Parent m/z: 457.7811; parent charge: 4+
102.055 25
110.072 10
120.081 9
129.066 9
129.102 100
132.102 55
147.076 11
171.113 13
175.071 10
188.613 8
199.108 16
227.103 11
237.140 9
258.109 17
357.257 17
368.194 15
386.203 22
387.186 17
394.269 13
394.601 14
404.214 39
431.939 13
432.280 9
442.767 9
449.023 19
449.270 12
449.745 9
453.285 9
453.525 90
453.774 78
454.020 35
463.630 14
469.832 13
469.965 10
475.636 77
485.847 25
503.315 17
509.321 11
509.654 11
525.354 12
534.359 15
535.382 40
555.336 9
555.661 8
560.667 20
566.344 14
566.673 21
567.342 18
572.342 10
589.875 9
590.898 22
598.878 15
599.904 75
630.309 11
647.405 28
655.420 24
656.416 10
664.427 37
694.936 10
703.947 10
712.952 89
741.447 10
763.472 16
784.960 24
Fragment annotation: 453.53 (precursor-NH3++++) | 712.95 (y12++) | 453.77 (precursor-NH3++++ isotope) | 475.64 (y12+++) | 599.90 (y10++) | 132.10 (y1) | 535.38 (y9++) | 404.21 (b4) | 664.43 (y11++) | 102.06 (immonium E) | 485.85 (y8++) | 655.42 (y11-H2O++) | 590.90 (y10-H2O++) | 386.20 (b4-H2O) | 567.34 (y15+++) | 387.19 (b4-NH3) | 357.26 (y9+++) | 199.11 (b2-NH3) | 763.47 (y13++) | 566.34 (b15+++) | 171.11 (internal-AV) | 227.10 (internal-PE) | 509.65 (y13+++ isotope) | 147.08 (internal-SS-CO) | 509.32 (y13+++) | 630.31 (b6) | 175.07 (internal-SS) | 703.95 (y12-H2O++)
Sequences that fit:
- KSSTPEEVKKRKKAVL | near certain
Modifications: none | Molecular formula: C80H146N24O24 | Theoretical neutral mass: 1827.0942 Da | Precursor mass error: +0.6 ppm | Cleavages seen: 8 of 15 | Protein: Cofilin-1 (CFL1, P23528) | Order not fixed by the main ion series: K9-V15

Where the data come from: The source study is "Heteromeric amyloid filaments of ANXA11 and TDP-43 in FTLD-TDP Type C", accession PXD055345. Sample species: Homo sapiens. The sample: material: prefrontal cortex, sarkosyl-insoluble filament extract; clinical group: FTLD-TDP type C; extract: sarkosyl-insoluble, chymotrypsin digest; fraction: 3. The enzyme used for digestion was chymotrypsin. Peptides were fragmented with HCD and the spectra were recorded on Q Exactive Plus.